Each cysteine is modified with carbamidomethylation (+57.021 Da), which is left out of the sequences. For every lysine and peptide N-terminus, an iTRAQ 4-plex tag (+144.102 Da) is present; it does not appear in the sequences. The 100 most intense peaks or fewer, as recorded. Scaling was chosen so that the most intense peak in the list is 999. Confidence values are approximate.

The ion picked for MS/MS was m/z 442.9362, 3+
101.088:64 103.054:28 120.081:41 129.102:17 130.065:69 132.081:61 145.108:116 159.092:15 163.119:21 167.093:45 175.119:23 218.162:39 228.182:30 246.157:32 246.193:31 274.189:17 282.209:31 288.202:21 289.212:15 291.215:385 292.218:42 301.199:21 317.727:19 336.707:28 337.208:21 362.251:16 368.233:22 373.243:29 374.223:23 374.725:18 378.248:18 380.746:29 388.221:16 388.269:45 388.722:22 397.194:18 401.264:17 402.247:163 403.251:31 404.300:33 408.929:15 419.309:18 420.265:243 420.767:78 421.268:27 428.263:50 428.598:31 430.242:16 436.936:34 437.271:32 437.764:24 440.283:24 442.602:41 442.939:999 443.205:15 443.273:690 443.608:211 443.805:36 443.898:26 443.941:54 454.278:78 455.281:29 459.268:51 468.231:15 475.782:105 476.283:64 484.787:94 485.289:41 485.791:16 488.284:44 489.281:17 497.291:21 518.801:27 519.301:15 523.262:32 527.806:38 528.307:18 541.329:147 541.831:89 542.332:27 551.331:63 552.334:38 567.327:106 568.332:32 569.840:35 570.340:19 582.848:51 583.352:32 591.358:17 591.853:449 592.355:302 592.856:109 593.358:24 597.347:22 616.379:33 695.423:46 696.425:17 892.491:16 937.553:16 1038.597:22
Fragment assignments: 291.22 y1 +K, 567.33 y3 +FE, 484.79 y5++ +EK, 541.33 y6++ +I, 246.16 b1 +T, 488.28 b3 +IE, 380.75 b4++ +K, 454.28 b5++ +F, 518.80 b6++ +E, 274.19 y1-NH3, 402.25 y2-H2O, 475.78 y5-H2O++, 218.16 a1, 436.94 prec-H2O+++, 442.94 prec+++, 120.08 imm F, 145.11 cleaved tag, 292.22 y1 isotope, 403.25 y2-H2O isotope, 437.27 prec-H2O+++ isotope, 443.27 prec+++ isotope, 443.61 prec+++ 2nd isotope, 443.94 prec+++ 3rd isotope, 476.28 y5-H2O++ isotope, 485.29 y5++ isotope, 485.79 y5++ 2nd isotope, 519.30 b6++ isotope, 541.83 y6++ isotope, 542.33 y6++ 2nd isotope, 568.33 y3 isotope
Call: TIEKFEK
Posterior probability: 99%
Molecular formula: C53[13C]9H103N12[15N]3O16; Calculated monoisotopic mass: 1325.7920 Da; Precursor error: -4.0 ppm; Matched intensity: 56%; Cleavages seen: 6 of 6; Neutral mass: 1325.787 Da; Residues the ladder does not order: none

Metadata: Organism: Homo sapiens. Conditions of this sample: material: brain vessel tissue; groups in itraq mix: control and three intracranial aneurysm subgroups (pooled). Proteolytic enzyme: trypsin. MS/MS on LTQ Orbitrap, fragmentation by HCD.